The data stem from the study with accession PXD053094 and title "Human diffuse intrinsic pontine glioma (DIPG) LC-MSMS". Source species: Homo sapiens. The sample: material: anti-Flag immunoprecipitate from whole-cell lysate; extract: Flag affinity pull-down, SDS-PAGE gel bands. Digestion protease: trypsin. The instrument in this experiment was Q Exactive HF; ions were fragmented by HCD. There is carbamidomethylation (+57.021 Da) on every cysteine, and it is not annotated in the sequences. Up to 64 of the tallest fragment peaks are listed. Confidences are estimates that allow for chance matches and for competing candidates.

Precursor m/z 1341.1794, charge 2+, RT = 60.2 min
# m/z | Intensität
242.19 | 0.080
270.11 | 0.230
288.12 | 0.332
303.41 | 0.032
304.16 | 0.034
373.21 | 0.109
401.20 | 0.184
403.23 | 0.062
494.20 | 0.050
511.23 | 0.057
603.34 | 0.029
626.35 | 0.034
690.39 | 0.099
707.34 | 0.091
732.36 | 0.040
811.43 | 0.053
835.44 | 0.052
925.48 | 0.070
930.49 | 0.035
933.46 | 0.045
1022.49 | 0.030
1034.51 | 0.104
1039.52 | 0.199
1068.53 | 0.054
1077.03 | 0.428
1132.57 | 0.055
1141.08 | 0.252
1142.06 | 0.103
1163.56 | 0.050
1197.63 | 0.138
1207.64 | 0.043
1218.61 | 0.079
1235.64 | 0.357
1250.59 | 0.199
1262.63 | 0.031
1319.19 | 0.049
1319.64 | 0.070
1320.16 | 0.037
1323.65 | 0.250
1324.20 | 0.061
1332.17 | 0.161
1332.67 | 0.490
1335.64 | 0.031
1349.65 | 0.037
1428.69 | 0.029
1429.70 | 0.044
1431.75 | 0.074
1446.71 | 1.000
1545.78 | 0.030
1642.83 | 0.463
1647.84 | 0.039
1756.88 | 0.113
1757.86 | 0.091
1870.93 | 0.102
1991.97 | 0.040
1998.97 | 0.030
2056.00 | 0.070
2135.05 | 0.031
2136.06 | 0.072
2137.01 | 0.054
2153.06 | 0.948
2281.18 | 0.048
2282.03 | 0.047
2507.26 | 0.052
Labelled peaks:
304.16 → y2
403.23 → y3
603.34 → y5
690.39 → y6
933.46 → y8
1034.51 → y9
1163.56 → y10
1250.59 → y11
1349.65 → y12
1446.71 → y13
1545.78 → y14
1642.83 → y15
1756.88 → y16
1870.93 → y17
1998.97 → y18
2056.00 → y19
2153.06 → y20
1077.03 → y20++
1141.08 → y21++
1197.63 → y22++
288.12 → b3
401.20 → b4
626.35 → b6
811.43 → b8
925.48 → b9
1039.52 → b10
1235.64 → b12
1431.75 → b14
1647.84 → b16
1991.97 → b19
2507.26 → b24
1428.69 → y13-H2O
2135.05 → y20-H2O
1068.53 → y20-NH3++
1132.57 → y21-NH3++
270.11 → b3-H2O
1022.49 → b10-NH3
1218.61 → b12-NH3
373.21 → a4
1207.64 → a12
1332.17 → precursor-H2O++
242.19 → int. IK
511.23 → int. PGQNN
1332.67 → precursor-H2O++ M+1
2136.06 → y20-H2O M+1
Suggested sequence: GTEIKPGQNNPVPVSETNESSIVER, 0.99
Mods: none
Calculated mass: 2680.3304 Da
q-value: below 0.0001
Precursor neutral mass: 2680.344 Da
Order not shown by the fragments: G1-E3, N18-E19, S21-I22